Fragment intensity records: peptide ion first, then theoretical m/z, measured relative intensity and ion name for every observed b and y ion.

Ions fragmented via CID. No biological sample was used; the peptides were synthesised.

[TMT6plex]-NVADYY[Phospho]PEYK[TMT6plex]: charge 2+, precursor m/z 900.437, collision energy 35
344.213 = 17% <b1>, 376.276 = 14% <y1>, 443.282 = 24% <b2>, 514.319 = 18% <b3>, 539.339 = 22% <y2>
629.346 = 100% <b4>, 668.382 = 1% <y3>, 728.834 = 2% <y9²⁺>, 765.434 = 58% <y4>, 792.409 = 24% <b5>
1008.464 = 19% <y5>, 1035.439 = 30% <b6>, 1171.527 = 77% <y6>, 1261.534 = 11% <b8>, 1286.554 = 19% <y7>
1357.591 = 21% <y8>, 1424.597 = 8% <b9>, 1456.660 = 6% <y9>

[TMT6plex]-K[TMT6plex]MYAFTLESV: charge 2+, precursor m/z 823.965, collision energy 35
550.322 = 10% <b5²⁺>, 587.428 = 3% <b1>, 600.846 = 27% <b6²⁺>, 657.388 = 29% <b7²⁺>, 718.469 = 2% <b2>
721.910 = 100% <b8²⁺>, 765.426 = 45% <b9²⁺>, 766.398 = 2% <y7>, 881.532 = 2% <b3>, 952.569 = 3% <b4>
1099.637 = 5% <b5>, 1200.685 = 3% <b6>, 1313.769 = 2% <b7>

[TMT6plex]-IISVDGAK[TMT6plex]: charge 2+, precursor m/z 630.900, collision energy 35
343.254 = 29% <b1>, 359.718 = 24% <y5²⁺>, 376.276 = 21% <y1>, 403.234 = 2% <y6²⁺>, 447.313 = 3% <y2>
456.338 = 24% <b2>, 504.334 = 100% <y3>, 543.370 = 12% <b3>, 619.361 = 17% <y4>, 642.439 = 9% <b4>
718.430 = 8% <y5>, 757.466 = 86% <b5>, 805.462 = 30% <y6>, 814.487 = 4% <b6>, 885.524 = 11% <b7>
918.546 = 39% <y7>

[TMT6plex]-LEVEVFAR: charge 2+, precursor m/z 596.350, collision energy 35
175.119 = 11% <y1>, 246.156 = 3% <y2>, 246.650 = 2% <y4²⁺>, 343.254 = 28% <b1>, 360.706 = 1% <y6²⁺>
393.224 = 6% <y3>, 425.227 = 1% <y7²⁺>, 472.297 = 44% <b2>, 492.293 = 82% <y4>, 571.365 = 31% <b3>
621.336 = 13% <y5>, 700.408 = 100% <b4>, 720.404 = 42% <y6>, 799.476 = 72% <b5>, 849.446 = 48% <y7>
946.545 = 38% <b6>, 1017.582 = 33% <b7>

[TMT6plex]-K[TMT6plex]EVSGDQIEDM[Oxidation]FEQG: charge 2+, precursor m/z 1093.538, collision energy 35
480.209 = 2% <y4>, 587.428 = 11% <b1>, 601.843 = 11% <b7²⁺>, 627.244 = 4% <y5>, 658.385 = 14% <b8²⁺>
716.471 = 15% <b2>, 722.906 = 21% <b9²⁺>, 742.271 = 2% <y6>, 780.419 = 100% <b10²⁺>, 815.539 = 17% <b3>
853.937 = 39% <b11²⁺>, 871.314 = 1% <y7>, 902.571 = 11% <b4>, 927.471 = 33% <b12²⁺>, 984.398 = 4% <y8>
991.993 = 91% <b13²⁺>, 1056.022 = 47% <b14²⁺>, 1074.620 = 69% <b6>, 1112.456 = 4% <y9>, 1202.678 = 18% <b7>
1284.505 = 1% <y11>, 1315.762 = 32% <b8>, 1371.537 = 2% <y12>, 1444.805 = 29% <b9>, 1470.605 = 1% <y13>
1559.832 = 28% <b10>, 1706.867 = 3% <b11>, 1853.936 = 2% <b12>, 1982.978 = 1% <b13>

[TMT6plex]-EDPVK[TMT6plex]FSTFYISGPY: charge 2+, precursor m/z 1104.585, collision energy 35
536.271 = 1% <y5>, 571.292 = 2% <b3>, 631.363 = 5% <b7²⁺>, 670.361 = 2% <b4>, 681.887 = 10% <b8²⁺>
699.335 = 2% <y6>, 755.421 = 21% <b9²⁺>, 769.908 = 8% <y11²⁺>, 819.442 = 2% <y12²⁺>, 836.953 = 75% <b10²⁺>
846.403 = 2% <y7>, 867.969 = 4% <y13²⁺>, 893.495 = 61% <b11²⁺>, 925.482 = 2% <y14²⁺>, 937.011 = 61% <b12²⁺>
947.451 = 5% <y8>, 965.522 = 100% <b13²⁺>, 1014.048 = 54% <b14²⁺>, 1027.619 = 2% <b5>, 1034.483 = 2% <y9>
1181.551 = 2% <y10>, 1261.719 = 6% <b7>, 1362.767 = 4% <b8>, 1509.835 = 8% <b9>, 1672.899 = 6% <b10>
1785.983 = 4% <b11>, 1930.036 = 2% <b13>

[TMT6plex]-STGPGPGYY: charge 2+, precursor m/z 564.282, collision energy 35
182.081 = 25% <y1>, 345.145 = 25% <y2>, 418.250 = 25% <b2>, 475.271 = 75% <b3>, 499.219 = 100% <y4>
556.240 = 25% <y5>, 629.346 = 87% <b5>, 653.293 = 50% <y6>, 710.314 = 37% <y7>, 783.420 = 75% <b7>
946.483 = 87% <b8>

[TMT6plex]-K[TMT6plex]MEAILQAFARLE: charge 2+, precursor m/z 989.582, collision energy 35
417.727 = 1% <y7²⁺>, 474.269 = 2% <y8²⁺>, 488.283 = 1% <y4>, 530.811 = 2% <y9²⁺>, 572.862 = 11% <b6²⁺>
587.428 = 16% <b1>, 630.851 = 2% <y11²⁺>, 635.351 = 5% <y5>, 636.891 = 23% <b7²⁺>, 672.410 = 34% <b8²⁺>
696.371 = 2% <y12²⁺>, 706.388 = 9% <y6>, 718.469 = 8% <b2>, 745.944 = 15% <b9²⁺>, 781.462 = 10% <b10²⁺>
834.447 = 9% <y7>, 847.511 = 21% <b3>, 859.513 = 52% <b11²⁺>, 916.055 = 100% <b12²⁺>, 918.548 = 21% <b4>
947.531 = 18% <y8>, 1031.632 = 15% <b5>, 1060.615 = 6% <y9>, 1131.652 = 17% <y10>, 1144.716 = 12% <b6>
1260.695 = 8% <y11>, 1272.775 = 15% <b7>, 1343.812 = 7% <b8>, 1391.735 = 23% <y12>, 1490.880 = 4% <b9>
1561.918 = 4% <b10>, 1718.019 = 1% <b11>

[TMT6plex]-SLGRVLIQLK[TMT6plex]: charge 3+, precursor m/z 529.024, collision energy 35
317.202 = 12% <b1>, 322.208 = 47% <b4²⁺>, 371.742 = 12% <b5²⁺>, 376.276 = 97% <y1>, 428.284 = 21% <b6²⁺>
430.286 = 12% <b2>, 484.826 = 15% <b7²⁺>, 487.308 = 9% <b3>, 489.360 = 94% <y2>, 548.856 = 41% <b8²⁺>
549.882 = 32% <y7²⁺>, 578.392 = 24% <y8²⁺>, 605.398 = 35% <b9²⁺>, 617.418 = 100% <y3>, 634.934 = 47% <y9²⁺>
730.502 = 44% <y4>, 843.586 = 12% <y5>, 855.561 = 6% <b6>, 942.655 = 15% <y6>, 968.645 = 9% <b7>
1096.704 = 6% <b8>

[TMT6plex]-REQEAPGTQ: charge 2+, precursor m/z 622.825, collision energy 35
248.124 = 7% <y2>, 305.146 = 1% <y3>, 386.271 = 38% <b1>, 386.711 = 24% <b4²⁺>, 402.198 = 62% <y4>
422.230 = 16% <b5²⁺>, 470.756 = 33% <b6²⁺>, 473.235 = 44% <y5>, 499.267 = 43% <b7²⁺>, 515.314 = 23% <b2>
549.791 = 75% <b8²⁺>, 643.372 = 8% <b3>, 730.337 = 6% <y7>, 772.415 = 73% <b4>, 843.452 = 100% <b5>
997.526 = 19% <b7>, 1098.574 = 18% <b8>

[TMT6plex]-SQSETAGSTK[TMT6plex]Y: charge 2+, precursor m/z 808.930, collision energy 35
317.202 = 10% <b1>, 428.242 = 1% <y6²⁺>, 445.261 = 14% <b2>, 532.293 = 12% <b3>, 539.339 = 16% <y2>
640.387 = 17% <y3>, 661.335 = 43% <b4>, 718.393 = 100% <b10²⁺>, 727.419 = 65% <y4>, 762.383 = 30% <b5>
784.440 = 52% <y5>, 833.420 = 27% <b6>, 855.477 = 29% <y6>, 890.442 = 15% <b7>, 956.525 = 49% <y7>
977.474 = 13% <b8>, 1078.521 = 9% <b9>, 1085.568 = 17% <y8>, 1172.600 = 30% <y9>, 1300.658 = 10% <y10>

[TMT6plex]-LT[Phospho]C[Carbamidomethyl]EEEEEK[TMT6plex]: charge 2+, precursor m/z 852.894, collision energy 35
343.254 = 7% <b1>, 376.276 = 13% <y1>, 446.727 = 2% <y5²⁺>, 505.318 = 10% <y2>, 524.268 = 10% <b2>
634.361 = 11% <y3>, 684.299 = 1% <b3>, 763.404 = 16% <y4>, 813.342 = 100% <b4>, 892.446 = 12% <y5>
942.384 = 7% <b5>, 1021.489 = 10% <y6>, 1071.427 = 6% <b6>, 1181.519 = 75% <y7>, 1200.469 = 6% <b7>
1329.512 = 6% <b8>, 1362.533 = 2% <y8>

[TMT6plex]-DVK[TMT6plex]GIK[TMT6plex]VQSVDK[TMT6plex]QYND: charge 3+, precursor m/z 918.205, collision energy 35
345.197 = 8% <b1>, 401.265 = 2% <b3²⁺>, 429.776 = 3% <b4²⁺>, 444.266 = 3% <b2>, 448.737 = 2% <y5²⁺>
486.318 = 3% <b5²⁺>, 506.251 = 5% <y6²⁺>, 539.210 = 3% <y4>, 555.785 = 5% <y7²⁺>, 599.301 = 10% <y8²⁺>
663.330 = 3% <y9²⁺>, 664.947 = 32% <b6²⁺>, 712.865 = 6% <y10²⁺>, 714.481 = 18% <b7²⁺>, 778.511 = 34% <b8²⁺>
801.523 = 15% <b3>, 822.027 = 29% <b9²⁺>, 858.545 = 18% <b4>, 871.561 = 13% <b10²⁺>, 891.494 = 15% <y11²⁺>
896.468 = 100% <y5>, 929.074 = 37% <b11²⁺>, 971.629 = 6% <b5>, 976.546 = 6% <y13²⁺>, 1011.494 = 15% <y6>
1107.703 = 2% <b12²⁺>, 1110.563 = 8% <y7>, 1155.175 = 2% <y14²⁺>, 1171.733 = 5% <b13²⁺>, 1197.595 = 11% <y8>
1204.709 = 13% <y15²⁺>, 1253.264 = 3% <b14²⁺>, 1310.286 = 2% <b15²⁺>, 1325.653 = 3% <y9>, 1328.887 = 2% <b6>
1424.722 = 5% <y10>, 1427.955 = 2% <b7>, 1857.141 = 2% <b11>

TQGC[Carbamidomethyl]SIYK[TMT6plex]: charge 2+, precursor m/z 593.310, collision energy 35
230.114 = 14% <b2>, 287.135 = 5% <b3>, 376.276 = 33% <y1>, 447.166 = 8% <b4>, 478.757 = 3% <y6²⁺>
534.198 = 5% <b5>, 539.339 = 100% <y2>, 542.787 = 3% <y7²⁺>, 647.282 = 17% <b6>, 652.423 = 17% <y3>
739.455 = 23% <y4>, 810.345 = 5% <b7>, 899.486 = 5% <y5>, 956.507 = 40% <y6>